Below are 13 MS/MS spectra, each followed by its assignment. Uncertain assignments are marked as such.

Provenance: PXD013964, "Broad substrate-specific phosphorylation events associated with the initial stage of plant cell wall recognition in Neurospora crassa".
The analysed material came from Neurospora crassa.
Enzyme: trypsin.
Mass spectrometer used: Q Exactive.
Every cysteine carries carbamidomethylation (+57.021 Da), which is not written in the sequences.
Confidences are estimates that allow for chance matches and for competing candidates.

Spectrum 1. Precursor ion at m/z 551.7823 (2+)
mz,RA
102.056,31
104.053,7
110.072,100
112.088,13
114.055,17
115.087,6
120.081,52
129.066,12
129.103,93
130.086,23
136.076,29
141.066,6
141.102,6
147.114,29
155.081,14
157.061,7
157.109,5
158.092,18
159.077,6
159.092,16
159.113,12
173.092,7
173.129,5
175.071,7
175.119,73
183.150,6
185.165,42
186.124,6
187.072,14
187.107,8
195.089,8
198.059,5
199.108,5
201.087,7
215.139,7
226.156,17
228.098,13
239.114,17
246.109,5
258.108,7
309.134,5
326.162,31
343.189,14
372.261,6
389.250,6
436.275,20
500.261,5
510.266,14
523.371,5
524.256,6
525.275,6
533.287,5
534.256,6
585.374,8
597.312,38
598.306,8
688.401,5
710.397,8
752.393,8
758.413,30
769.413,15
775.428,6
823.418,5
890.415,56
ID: SSAFLPTHSR (good)
Modified residues: none
Elemental formula: C48H75N15O15
Intensity explained: 33%
Protein match: Chitin synthase 4 (chs-4, Q01285)
Stretches of unproven order: T7-S9
Peak labels: y(1) (175.12), y(4) (500.26), y(5) (597.31), y(6) (710.40), b(2) (175.07), b(3) (246.11), y(1)-H2O (157.11), y(1)-NH3 (158.09), b(2)-H2O (157.06), b(3)-H2O (228.10), b(8)-H2O (823.42), immonium H (110.07), immonium R-NH3 (112.09), immonium F (120.08)

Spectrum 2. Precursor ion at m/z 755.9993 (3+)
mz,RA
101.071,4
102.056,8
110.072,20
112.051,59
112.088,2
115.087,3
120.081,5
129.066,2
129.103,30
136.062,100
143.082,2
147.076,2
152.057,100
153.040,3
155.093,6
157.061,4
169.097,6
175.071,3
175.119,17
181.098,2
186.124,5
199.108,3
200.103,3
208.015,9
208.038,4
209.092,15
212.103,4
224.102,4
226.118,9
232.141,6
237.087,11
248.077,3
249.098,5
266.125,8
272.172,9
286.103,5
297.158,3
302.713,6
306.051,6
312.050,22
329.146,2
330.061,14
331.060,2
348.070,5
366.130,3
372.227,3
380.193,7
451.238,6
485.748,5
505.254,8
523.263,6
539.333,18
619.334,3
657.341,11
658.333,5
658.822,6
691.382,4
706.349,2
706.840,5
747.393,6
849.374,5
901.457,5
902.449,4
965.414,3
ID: HQASVPAQT(ph)PTS(ph)PGQAMNRK (fair); HQASVPAQTPT(ph)S(ph)PGQAMNRK (speculative)
Protein match: Histone deacetylase HosB (hda-4, Q7S8C9)
Peak labels (top candidate): y(5) (619.33), y(6) (747.39), y(8)(2+) (451.24), y(17)(2+) (965.41), b(2) (266.13), b(5) (523.26), y(1)-H2O (129.10), y(9)-H3PO4(2+) (485.75), b(2)-NH3 (249.10), b(5)-H2O (505.25), b(9)-H3PO4 (902.45), immonium Q (101.07), immonium H (110.07), immonium R-NH3 (112.09)

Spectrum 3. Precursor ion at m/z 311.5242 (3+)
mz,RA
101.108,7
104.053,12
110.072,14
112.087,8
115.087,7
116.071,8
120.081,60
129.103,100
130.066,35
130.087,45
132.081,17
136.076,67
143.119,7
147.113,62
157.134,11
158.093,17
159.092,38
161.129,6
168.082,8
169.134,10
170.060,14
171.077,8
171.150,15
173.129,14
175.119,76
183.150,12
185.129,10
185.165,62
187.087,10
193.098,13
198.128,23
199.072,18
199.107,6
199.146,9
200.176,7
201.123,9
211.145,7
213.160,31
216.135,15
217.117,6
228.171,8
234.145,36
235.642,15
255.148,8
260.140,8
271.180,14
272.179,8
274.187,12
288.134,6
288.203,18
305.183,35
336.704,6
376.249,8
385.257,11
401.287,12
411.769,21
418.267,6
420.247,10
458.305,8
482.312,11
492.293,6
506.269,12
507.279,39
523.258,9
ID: KVTWLASK (firm)
Modified residues: none
Elemental formula: C44H73N11O11
Intensity explained: 31%
Protein match: glutamate--tRNA ligase (NCU08894, Q1K698)
Stretches of unproven order: K1-V2, T3-W4
Peak labels: y(1) (147.11), y(2) (234.15), y(3) (305.18), y(4) (418.27), b(2) (228.17), y(1)-H2O (129.10), y(1)-NH3 (130.09), y(2)-H2O (216.14), y(2)-NH3 (217.12), y(4)-NH3(2+) (201.12), b(2)-NH3 (211.15), a(1) (101.11), a(2) (200.18), immonium W (159.09)

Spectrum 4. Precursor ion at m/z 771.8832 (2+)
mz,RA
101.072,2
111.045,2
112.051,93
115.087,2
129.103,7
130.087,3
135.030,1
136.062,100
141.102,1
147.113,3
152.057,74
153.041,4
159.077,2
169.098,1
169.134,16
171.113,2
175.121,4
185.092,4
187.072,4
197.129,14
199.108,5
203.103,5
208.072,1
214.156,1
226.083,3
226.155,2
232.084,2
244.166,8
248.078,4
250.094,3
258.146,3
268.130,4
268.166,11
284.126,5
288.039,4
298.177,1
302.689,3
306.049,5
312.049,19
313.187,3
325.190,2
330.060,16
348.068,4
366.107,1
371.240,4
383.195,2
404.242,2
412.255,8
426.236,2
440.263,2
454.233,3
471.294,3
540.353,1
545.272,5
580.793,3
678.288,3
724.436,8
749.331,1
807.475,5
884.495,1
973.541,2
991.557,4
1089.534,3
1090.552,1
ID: GEPVAPST(ph)PSKPAPK (good)
Modified residues: phosphorylation on T8
Elemental formula: C65H108N17O24P
Intensity explained: 16%
Protein match: Myosin class II heavy chain (NCU09104, Q7SFP6)
Stretches of unproven order: G1-E2, P6-T8, P9-S10, P12-A13
Peak labels: y(1) (147.11), y(2) (244.17), y(4) (412.26), y(5) (540.35), y(7) (724.44), y(10) (1089.53), y(10)(2+) (545.27), y(11)(2+) (580.79), b(2) (187.07), b(3) (284.13), b(4) (383.20), b(5) (454.23), y(1)-H2O (129.10), y(1)-NH3 (130.09), y(2)-H2O (226.16), y(3)-NH3 (298.18), y(8)-H3PO4 (807.48), y(8)-H3PO4(2+) (404.24), y(10)-H3PO4 (991.56), a(2) (159.08), a(5) (426.24)

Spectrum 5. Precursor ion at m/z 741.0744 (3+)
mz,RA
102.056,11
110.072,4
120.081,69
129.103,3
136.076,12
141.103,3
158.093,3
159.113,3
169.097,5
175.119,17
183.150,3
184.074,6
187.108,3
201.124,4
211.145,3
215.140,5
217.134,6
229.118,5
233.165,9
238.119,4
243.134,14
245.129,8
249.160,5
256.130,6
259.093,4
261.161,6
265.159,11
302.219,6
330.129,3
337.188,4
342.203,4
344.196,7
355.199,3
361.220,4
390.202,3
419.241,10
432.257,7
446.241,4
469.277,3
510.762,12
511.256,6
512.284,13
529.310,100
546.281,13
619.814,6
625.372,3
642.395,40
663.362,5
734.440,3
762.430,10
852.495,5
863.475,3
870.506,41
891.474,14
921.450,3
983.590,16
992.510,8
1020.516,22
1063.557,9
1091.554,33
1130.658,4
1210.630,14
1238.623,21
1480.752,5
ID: VYRPFVEEAFLEVLPASVR (firm)
Modified residues: none
Elemental formula: C105H161N25O28
Intensity explained: 92%
Protein match: assimilatory sulfite reductase (NADPH) (cys-2, Q7RZE3)
Stretches of unproven order: V1-R3, P4-F5, S17-V18
Peak labels: y(1) (175.12), y(3) (361.22), y(4) (432.26), y(5) (529.31), y(5)(2+) (265.16), y(6) (642.40), y(8) (870.51), y(9) (983.59), y(10) (1130.66), b(3) (419.24), b(5) (663.36), b(6) (762.43), b(7) (891.47), b(7)(2+) (446.24), b(8) (1020.52), b(8)(2+) (510.76), b(9) (1091.55), b(9)(2+) (546.28), b(10) (1238.62), b(10)(2+) (619.81), b(12) (1480.75), y(1)-NH3 (158.09), y(3)-NH3 (344.20), y(5)-NH3 (512.28), y(6)-NH3 (625.37), y(8)-H2O (852.50), b(2)-H2O (245.13), a(6) (734.44), a(7) (863.48), a(9) (1063.56), a(10) (1210.63), internal PA-CO (141.10), internal SV-CO (159.11), internal PA (169.10), internal LP-CO (183.15), internal SV (187.11), internal VE-CO (201.12), internal LP (211.15), internal LE-CO (215.14), internal VE (229.12), internal FL-CO (233.17), internal PAS-H2O (238.12), internal LE (243.13), internal PAS (256.13), internal EE (259.09), internal FL (261.16), internal EEA (330.13), internal LEV (342.20), internal PASV (355.20), internal FLE (390.20), immonium E (102.06), immonium F (120.08), immonium Y (136.08)

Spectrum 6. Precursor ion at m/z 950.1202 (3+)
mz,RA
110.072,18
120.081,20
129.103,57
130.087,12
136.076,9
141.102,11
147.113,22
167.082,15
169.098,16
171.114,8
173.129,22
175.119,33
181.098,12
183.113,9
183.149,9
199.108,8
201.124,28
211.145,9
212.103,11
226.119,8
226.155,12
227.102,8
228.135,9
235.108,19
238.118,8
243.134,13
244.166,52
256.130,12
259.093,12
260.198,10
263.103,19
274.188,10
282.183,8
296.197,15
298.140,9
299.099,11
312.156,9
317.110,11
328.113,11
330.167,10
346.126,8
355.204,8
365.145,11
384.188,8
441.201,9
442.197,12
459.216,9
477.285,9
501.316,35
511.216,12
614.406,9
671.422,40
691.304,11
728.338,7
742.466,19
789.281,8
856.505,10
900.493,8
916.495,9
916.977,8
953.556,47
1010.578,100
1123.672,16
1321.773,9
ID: ISIEESMEPASADS(ph)PTLGPNAGLGGLVR (fair); ISIEESMEPAS(ph)ADSPTLGPNAGLGGLVR (speculative); ISIEES(ph)MEPASADSPTLGPNAGLGGLVR (speculative)
Protein match: Uncharacterized protein (NCU05575, Q7S6Y8)
Peak labels (top candidate): y(1) (175.12), y(2) (274.19), y(5) (501.32), y(6) (614.41), y(7) (671.42), y(8) (742.47), y(9) (856.51), y(10) (953.56), y(10)(2+) (477.29), y(11) (1010.58), y(12) (1123.67), y(14) (1321.77), b(2) (201.12), y(20)-H3PO4(2+) (916.50), b(2)-H2O (183.11), b(3)-H2O (296.20), a(2) (173.13), internal PA-CO (141.10), internal PA (169.10), internal LG (171.11), internal PT-H2O (181.10), internal PT (199.11), internal PN (212.10), internal EP (227.10), internal GLG (228.14), internal PAS-H2O (238.12), internal IE (243.13), internal PAS (256.13), internal EE (259.09), internal EPA (298.14), internal SIE-H2O (312.16), internal EES-H2O (328.11), internal SIE (330.17), internal EES (346.13), internal PASAD (442.20)

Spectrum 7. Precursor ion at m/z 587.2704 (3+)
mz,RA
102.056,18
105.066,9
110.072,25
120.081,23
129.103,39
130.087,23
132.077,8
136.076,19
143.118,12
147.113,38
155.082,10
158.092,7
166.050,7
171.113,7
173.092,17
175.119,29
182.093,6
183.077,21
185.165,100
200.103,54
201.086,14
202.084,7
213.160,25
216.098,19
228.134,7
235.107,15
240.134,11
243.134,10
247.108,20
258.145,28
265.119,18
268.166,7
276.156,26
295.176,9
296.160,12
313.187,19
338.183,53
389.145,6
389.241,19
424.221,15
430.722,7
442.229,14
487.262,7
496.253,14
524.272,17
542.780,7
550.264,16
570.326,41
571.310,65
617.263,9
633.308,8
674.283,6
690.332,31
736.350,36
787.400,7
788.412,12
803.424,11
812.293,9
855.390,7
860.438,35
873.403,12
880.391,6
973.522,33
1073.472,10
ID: LVAENCAEHPDTFEK (firm)
Modified residues: only the fixed ones
Elemental formula: C75H114N20O27S
Intensity explained: 36%
Protein match: Glycerol-3-phosphate dehydrogenase [NAD(+)] (NCU00742, Q7SED6)
Stretches of unproven order: L1-V2, A3-E4, A7-E8, P10-D11, T12-F13
Peak labels: y(1) (147.11), y(2) (276.16), y(4) (524.27), y(6) (736.35), y(7) (873.40), y(9) (1073.47), y(10)(2+) (617.26), y(11)(2+) (674.28), b(2) (213.16), y(1)-H2O (129.10), y(1)-NH3 (130.09), y(2)-H2O (258.15), y(7)-H2O (855.39), a(2) (185.17), immonium E (102.06), immonium H (110.07), immonium F (120.08)

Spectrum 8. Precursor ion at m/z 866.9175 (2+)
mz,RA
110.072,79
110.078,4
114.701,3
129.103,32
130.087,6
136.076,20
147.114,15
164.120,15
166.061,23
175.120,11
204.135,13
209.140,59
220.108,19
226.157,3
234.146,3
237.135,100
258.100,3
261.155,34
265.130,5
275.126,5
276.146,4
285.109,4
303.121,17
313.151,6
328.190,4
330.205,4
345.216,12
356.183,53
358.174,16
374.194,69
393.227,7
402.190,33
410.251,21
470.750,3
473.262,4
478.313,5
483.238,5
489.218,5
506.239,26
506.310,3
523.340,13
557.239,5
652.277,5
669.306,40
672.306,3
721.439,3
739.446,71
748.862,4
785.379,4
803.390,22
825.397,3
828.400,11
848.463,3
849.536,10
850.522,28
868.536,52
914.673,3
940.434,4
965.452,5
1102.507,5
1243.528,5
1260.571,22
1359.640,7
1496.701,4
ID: VHHVGTYNGVYMNGGK (firm)
Modified residues: none
Elemental formula: C76H113N23O22S
Intensity explained: 59%
Protein match: alcohol dehydrogenase (NADP(+)) (NCU08402, Q7SC51)
Stretches of unproven order: V1-H2, G5-T6, Y7-N8, M12-N13
Peak labels: y(1) (147.11), y(2) (204.14), y(3) (261.16), y(5) (506.24), y(6) (669.31), y(8) (825.40), y(10) (1102.51), y(12) (1260.57), y(13) (1359.64), y(14) (1496.70), y(14)(2+) (748.86), b(2) (237.14), b(3) (374.19), b(4) (473.26), b(9) (965.45), b(9)(2+) (483.24), y(1)-H2O (129.10), y(1)-NH3 (130.09), y(4)-NH3 (358.17), y(5)-NH3 (489.22), y(6)-NH3 (652.28), y(12)-NH3 (1243.53), b(3)-H2O (356.18), a(2) (209.14), internal HH (275.13), immonium H (110.07), immonium Y (136.08)

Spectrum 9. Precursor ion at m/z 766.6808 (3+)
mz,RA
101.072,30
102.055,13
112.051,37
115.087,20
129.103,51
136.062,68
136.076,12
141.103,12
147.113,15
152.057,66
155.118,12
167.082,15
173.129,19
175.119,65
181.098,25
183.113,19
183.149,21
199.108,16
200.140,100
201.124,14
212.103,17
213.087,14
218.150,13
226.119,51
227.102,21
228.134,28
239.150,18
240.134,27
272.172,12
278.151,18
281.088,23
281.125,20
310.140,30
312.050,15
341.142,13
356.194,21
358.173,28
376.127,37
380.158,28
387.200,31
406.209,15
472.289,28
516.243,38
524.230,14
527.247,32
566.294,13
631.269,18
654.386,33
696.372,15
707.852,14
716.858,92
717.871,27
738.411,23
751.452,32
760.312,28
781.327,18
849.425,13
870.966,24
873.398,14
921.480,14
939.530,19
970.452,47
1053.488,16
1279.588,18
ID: NIQKPDPQPET(ph)PIEDEPDR (firm)
Modified residues: phosphorylation on T11
Elemental formula: C94H149N26O39P
Intensity explained: 33%
Protein match: SAM and PH domain-containing protein (ham-9, Q7S041)
Stretches of unproven order: N1-I2, K4-D6, P7-Q8, P9-T11, P17-D18
Peak labels: y(1) (175.12), y(3) (387.20), y(4) (516.24), y(5) (631.27), y(6) (760.31), y(7) (873.40), y(8) (970.45), b(2) (228.13), b(3) (356.19), b(6) (696.37), b(8) (921.48), y(9)-H3PO4 (1053.49), y(9)-H3PO4(2+) (527.25), y(11)-H3PO4 (1279.59), a(2) (200.14), internal PDP (310.14), immonium Q (101.07), immonium E (102.06)

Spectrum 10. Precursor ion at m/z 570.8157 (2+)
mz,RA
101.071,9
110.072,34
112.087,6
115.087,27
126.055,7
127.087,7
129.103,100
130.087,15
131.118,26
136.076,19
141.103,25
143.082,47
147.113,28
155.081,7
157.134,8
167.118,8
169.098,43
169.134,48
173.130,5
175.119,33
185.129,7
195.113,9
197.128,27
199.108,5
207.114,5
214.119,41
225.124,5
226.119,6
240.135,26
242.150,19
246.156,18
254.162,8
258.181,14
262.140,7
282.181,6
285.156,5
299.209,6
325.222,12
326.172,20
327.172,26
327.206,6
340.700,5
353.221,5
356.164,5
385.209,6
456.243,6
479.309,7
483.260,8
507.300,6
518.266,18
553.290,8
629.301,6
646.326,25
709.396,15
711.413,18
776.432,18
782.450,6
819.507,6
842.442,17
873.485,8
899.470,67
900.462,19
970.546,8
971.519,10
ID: LQGPVQTNQR (good)
Modified residues: none
Elemental formula: C47H81N17O16
Intensity explained: 19%
Protein match: ribonuclease H (NCU05750, Q7S4S2)
Stretches of unproven order: L1-Q2, P4-V5, T7-Q9
Peak labels: y(1) (175.12), y(4) (518.27), y(5) (646.33), y(7) (842.44), y(8) (899.47), b(2) (242.15), y(5)-NH3 (629.30), b(2)-NH3 (225.12), immonium Q (101.07), immonium R-NH3 (112.09)

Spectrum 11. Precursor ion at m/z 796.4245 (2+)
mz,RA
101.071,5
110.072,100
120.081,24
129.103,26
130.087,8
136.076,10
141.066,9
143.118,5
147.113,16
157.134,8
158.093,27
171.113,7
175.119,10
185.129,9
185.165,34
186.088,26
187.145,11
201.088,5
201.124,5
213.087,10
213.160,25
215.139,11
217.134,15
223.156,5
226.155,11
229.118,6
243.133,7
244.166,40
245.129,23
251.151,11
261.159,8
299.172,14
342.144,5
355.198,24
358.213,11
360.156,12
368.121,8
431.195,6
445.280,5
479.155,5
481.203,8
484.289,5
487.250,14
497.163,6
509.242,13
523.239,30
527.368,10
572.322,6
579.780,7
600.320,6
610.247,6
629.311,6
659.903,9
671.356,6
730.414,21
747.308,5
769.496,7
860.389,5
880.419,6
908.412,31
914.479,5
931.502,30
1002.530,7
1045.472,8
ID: LVETFAPGFGQLANK (good)
Modified residues: none
Elemental formula: C74H114N18O21
Intensity explained: 22%
Protein match: Cytoskeleton assembly control protein Sla2 (eat-2, Q7SDY1)
Stretches of unproven order: L1-V2, E3-F5, P7-Q11, L12-A13
Peak labels: y(1) (147.11), y(2) (261.16), y(4) (445.28), y(9) (931.50), y(10) (1002.53), b(2) (213.16), y(1)-H2O (129.10), y(1)-NH3 (130.09), y(9)-NH3 (914.48), a(2) (185.17), immonium Q (101.07), immonium F (120.08)

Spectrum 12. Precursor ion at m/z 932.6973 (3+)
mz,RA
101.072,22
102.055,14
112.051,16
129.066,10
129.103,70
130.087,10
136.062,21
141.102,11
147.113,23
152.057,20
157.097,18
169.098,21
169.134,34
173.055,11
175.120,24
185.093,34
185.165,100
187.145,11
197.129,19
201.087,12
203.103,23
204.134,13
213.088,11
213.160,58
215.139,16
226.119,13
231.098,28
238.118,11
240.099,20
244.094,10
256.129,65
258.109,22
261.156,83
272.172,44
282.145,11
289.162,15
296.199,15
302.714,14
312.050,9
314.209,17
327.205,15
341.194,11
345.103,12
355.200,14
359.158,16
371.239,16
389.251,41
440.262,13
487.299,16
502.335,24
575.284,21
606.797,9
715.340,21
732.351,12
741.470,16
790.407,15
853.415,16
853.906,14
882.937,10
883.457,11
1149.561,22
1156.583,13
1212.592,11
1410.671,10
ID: VLTEQEGDGDGDGDGDS(ph)DDGS(ph)IIKGGK (good)
Modified residues: phosphorylation on S17 and phosphorylation on S21
Elemental formula: C104H168N30O56P2
Intensity explained: 39%
Protein match: GMP synthase (NCU06311, Q7SAC0)
Stretches of unproven order: V1-L2, E4-I22
Peak labels: y(1) (147.11), y(2) (204.13), y(3) (261.16), y(4) (389.25), y(5) (502.34), b(2) (213.16), b(3) (314.21), y(1)-H2O (129.10), y(1)-NH3 (130.09), y(8)-H3PO4(2+) (371.24), b(3)-H2O (296.20), a(2) (185.17), internal GDGD (345.10), internal TEQ (359.16), immonium Q (101.07), immonium E (102.06)

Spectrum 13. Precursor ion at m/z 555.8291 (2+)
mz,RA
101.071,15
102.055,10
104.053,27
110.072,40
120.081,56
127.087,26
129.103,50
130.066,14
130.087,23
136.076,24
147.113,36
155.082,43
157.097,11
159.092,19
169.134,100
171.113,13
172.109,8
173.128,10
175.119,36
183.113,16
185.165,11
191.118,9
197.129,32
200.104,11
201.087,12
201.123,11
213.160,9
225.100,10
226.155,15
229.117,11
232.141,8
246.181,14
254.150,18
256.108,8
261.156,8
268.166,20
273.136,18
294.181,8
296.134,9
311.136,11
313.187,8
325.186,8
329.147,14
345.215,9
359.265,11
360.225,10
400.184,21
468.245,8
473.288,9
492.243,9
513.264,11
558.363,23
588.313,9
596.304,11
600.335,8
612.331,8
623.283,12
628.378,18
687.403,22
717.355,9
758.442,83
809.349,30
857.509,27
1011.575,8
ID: VGPVAEAQIVK (firm)
Modified residues: none
Elemental formula: C50H87N13O15
Intensity explained: 38%
Protein match: RNA splicing factor Pad-1 (Pad-1, Q7RVN7)
Stretches of unproven order: A7-Q8
Peak labels: y(1) (147.11), y(2) (246.18), y(3) (359.27), y(5) (558.36), y(6) (687.40), y(7) (758.44), y(8) (857.51), y(10) (1011.58), b(2) (157.10), b(3) (254.15), y(1)-NH3 (130.09), a(2) (129.10), a(3) (226.16), internal PVA (268.17), internal EAQ-H2O (311.14), internal AQI (313.19), internal GPVA (325.19), internal EAQ (329.15), internal AEAQ (400.18), internal PVAEA (468.25), internal PVAEAQ (596.30), immonium Q (101.07), immonium E (102.06)